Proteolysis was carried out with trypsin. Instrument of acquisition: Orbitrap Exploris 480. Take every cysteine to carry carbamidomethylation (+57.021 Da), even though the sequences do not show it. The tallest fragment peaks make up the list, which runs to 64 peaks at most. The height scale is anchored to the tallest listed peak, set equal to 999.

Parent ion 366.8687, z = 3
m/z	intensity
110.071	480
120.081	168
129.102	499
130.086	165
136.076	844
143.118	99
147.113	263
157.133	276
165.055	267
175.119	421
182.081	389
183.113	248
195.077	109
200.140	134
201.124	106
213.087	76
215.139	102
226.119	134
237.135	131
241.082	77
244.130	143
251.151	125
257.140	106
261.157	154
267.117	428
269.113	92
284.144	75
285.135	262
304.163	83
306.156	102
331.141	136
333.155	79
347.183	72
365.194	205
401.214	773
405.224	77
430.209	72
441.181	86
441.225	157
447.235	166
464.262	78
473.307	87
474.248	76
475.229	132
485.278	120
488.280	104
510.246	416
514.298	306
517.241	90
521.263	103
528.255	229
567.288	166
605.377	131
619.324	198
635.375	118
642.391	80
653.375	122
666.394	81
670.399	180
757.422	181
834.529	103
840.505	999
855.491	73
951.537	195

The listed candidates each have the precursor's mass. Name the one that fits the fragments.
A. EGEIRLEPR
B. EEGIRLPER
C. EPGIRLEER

Pick B, EEGIRLPER.

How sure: 99%
Peak labels: 175.119 y1, 304.163 y2, 401.214 y3, 514.298 y4, 670.399 y5, 840.505 y7, 485.278 y8++, 653.375 y5-NH3, 951.537 y8-H2O, 241.082 b2-H2O, 567.288 b5-H2O